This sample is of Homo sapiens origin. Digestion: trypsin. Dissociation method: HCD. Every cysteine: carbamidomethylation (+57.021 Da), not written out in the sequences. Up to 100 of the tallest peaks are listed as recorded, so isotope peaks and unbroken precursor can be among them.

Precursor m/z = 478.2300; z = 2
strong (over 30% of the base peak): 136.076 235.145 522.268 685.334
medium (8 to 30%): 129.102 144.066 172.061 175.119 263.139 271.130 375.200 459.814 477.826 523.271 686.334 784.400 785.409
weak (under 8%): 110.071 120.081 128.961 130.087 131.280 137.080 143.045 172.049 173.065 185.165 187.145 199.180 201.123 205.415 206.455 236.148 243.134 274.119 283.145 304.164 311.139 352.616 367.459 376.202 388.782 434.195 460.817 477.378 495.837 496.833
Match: [Acetyl]-EVYFAER - high, 99%
Mods: acetylation on the N-terminus
Molecular formula: C44H62N10O14
Theoretical neutral mass: 954.4447 Da
Share of listed intensity explained: 83%
Source protein: Cysteine-rich protein 1 (CRIP1, P50238)
Location: 10-16
Peak identities:
120.081,imm. F
136.076,imm. Y
137.080,imm. Y+i
144.066,a1
172.061,b1
173.065,b1+i
175.119,y1
235.145,internal VY-CO
236.148,internal VY-CO+i
243.134,a2
263.139,internal VY
271.130,b2
283.145,internal YF-CO
304.164,y2
311.139,internal YF
375.200,y3
376.202,y3+i
434.195,b3
522.268,y4
523.271,y4+i
685.334,y5
686.334,y5+i
784.400,y6
785.409,y6+i